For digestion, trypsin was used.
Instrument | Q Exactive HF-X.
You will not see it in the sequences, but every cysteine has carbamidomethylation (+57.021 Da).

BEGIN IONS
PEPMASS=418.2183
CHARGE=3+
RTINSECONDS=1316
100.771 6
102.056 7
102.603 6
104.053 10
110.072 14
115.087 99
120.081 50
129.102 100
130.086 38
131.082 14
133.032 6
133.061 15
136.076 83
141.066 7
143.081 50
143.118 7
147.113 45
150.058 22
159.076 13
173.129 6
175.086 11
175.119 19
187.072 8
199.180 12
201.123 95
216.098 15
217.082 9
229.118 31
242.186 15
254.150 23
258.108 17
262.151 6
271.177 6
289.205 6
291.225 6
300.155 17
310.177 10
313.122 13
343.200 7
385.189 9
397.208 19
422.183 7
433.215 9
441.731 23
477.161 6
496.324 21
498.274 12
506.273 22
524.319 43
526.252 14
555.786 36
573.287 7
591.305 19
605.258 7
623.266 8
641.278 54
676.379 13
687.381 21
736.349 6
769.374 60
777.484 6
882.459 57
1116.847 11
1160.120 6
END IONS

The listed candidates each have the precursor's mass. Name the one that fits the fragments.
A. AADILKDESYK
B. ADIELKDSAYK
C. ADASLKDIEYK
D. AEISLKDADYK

AADILKDESYK, candidate A. Matched b and y fragment ions: 14 for A, 5 for B, 6 for C and 3 for D.

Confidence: firm, 99%
Ions assigned:
- y1, 147.11
- y2, 310.18
- y3, 397.21
- y4, 526.25
- y5, 641.28
- y6, 769.37
- y6^2, 385.19
- y7, 882.46
- y7^2, 441.73
- y8^2, 498.27
- y9^2, 555.79
- y10^2, 591.31
- b2, 143.08
- b3, 258.11
- y1-H2O, 129.10
- y1-NH3, 130.09
- y5-H2O, 623.27
- y7-NH3^2, 433.22
- a2, 115.09
- int AD-CO, 159.08
- int AD, 187.07
- int DI-CO, 201.12
- int ES, 217.08
- int DI, 229.12
- int LK, 242.19
- int ADI, 300.16
- immonium E, 102.06
- immonium Y, 136.08